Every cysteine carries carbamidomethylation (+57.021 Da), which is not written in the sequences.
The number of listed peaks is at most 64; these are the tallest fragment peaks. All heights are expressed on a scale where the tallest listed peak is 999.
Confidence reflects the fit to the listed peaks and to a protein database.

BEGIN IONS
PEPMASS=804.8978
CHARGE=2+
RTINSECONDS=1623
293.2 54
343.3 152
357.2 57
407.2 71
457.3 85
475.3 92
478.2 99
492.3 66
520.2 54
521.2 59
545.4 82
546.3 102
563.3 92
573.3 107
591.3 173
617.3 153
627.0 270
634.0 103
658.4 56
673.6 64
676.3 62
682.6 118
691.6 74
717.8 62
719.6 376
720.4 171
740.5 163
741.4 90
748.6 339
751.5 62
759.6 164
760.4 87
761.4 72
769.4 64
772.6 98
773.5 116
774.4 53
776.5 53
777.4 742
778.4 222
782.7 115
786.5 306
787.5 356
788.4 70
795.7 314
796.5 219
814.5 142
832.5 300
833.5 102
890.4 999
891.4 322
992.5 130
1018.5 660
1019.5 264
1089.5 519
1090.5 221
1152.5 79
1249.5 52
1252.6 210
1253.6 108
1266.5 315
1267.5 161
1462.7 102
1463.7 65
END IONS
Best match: LGGEYAKLCCNPVK 99%
Modified residues: only the fixed ones
Calculated monoisotopic mass: 1607.7800 Da
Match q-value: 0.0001
Measured neutral mass: 1607.781 Da
Residues whose order the peaks leave open: P12-V13
Matched peaks: 343.3: y3; 457.3: y4; 617.3: y5; 777.4: y6; 890.4: y7; 1018.5: y8; 1089.5: y9; 545.4: y9 2+; 1252.6: y10; 627.0: y10 2+; 691.6: y11 2+; 719.6: y12 2+; 748.6: y13 2+; 357.2: b4; 520.2: b5; 591.3: b6; 832.5: b8; 992.5: b9; 1152.5: b10; 1266.5: b11; 634.0: b11 2+; 1462.7: b13; 573.3: b6-H2O; 814.5: b8-H2O; 1249.5: b11-NH3; 492.3: a5; 563.3: a6; 682.6: b12 2+ or y11-H2O 2+; 795.7: precursor-H2O 2+; 778.4: y6 isotope; 833.5: b8 isotope; 891.4: y7 isotope; 1019.5: y8 isotope; 1090.5: y9 isotope; 1253.6: y10 isotope; 1267.5: b11 isotope; 1463.7: b13 isotope

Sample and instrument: Instrument: Orbitrap Fusion ETD; fragmentation: CID. The fragment scans are low resolution (about ±0.5 m/z). These are synthetic peptides, not a digest.